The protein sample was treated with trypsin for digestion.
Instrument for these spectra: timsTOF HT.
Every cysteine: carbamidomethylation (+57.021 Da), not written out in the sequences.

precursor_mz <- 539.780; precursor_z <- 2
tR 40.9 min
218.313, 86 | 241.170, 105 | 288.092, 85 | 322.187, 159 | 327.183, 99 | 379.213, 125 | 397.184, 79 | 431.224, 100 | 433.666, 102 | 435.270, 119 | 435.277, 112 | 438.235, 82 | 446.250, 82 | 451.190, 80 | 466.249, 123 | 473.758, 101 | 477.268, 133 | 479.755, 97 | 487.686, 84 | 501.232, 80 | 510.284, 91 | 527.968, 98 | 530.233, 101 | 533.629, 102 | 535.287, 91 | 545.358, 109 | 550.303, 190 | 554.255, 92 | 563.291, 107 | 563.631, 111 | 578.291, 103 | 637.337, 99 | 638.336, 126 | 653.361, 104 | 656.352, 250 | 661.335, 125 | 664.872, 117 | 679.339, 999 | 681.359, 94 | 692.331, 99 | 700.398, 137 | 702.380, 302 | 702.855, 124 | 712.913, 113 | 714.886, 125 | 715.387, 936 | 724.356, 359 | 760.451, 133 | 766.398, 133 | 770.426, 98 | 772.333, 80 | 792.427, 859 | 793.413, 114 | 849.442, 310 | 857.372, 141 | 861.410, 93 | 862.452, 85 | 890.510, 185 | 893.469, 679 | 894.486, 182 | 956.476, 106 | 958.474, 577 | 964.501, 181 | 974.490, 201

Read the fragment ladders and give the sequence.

Neutral mass 1077.545 Da (precursor m/z 539.780, 2+).

Beginning at water plus a proton (19.018), read the y ions from the C-terminus:
y? 435.270: +416.252 = an unassigned stretch
y? 550.303: +115.033 = D
y? 679.339: +129.036 = E
y? 792.427: +113.088 = L/I
y? 893.469: +101.042 = T
y? 964.501: +71.032 = A
Going from the last y ion to the whole peptide (MH+): 114.05 = N

That gives NATLED[416.252 Da]; these steps do not settle the rest. Mass does not tell L from I, so L stands for either.

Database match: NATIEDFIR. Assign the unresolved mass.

FIR accounts for the 416.252 gap (calc. 416.254).
The whole peptide comes to 1077.545 Da, against 1077.545 measured.

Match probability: 0.99
Fragment annotation:
ion	m/z
y3	435.270
y7-H2O²⁺	438.235
y8-H2O²⁺	473.758
y4	550.303
y5-H2O	661.335
y5	679.339
y6	792.427
y7	893.469
y8	964.501